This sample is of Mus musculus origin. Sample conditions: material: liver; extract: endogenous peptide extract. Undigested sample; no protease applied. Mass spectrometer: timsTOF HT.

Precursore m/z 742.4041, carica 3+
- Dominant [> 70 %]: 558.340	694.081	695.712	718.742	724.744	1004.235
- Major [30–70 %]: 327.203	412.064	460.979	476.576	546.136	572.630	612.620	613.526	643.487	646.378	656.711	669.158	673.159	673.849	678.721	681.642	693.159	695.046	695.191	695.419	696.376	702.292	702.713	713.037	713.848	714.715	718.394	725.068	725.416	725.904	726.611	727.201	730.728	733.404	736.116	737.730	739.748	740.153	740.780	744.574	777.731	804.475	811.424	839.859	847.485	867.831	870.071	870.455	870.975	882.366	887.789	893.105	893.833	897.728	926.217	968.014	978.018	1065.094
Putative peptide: AAKVDLSTSTDWKEAKSFLK
Match probability: 0.60
Not ruled out: PGTTKVHALKKM[+15.9949]LLDQGGFAP (confidence 0.05)
The fragments do not clearly separate these candidates.
Observed mass: 2224.190 Da
Marked peaks (top candidate): y15++ = 870.975; y17++ = 978.018; y7-H2O = 804.475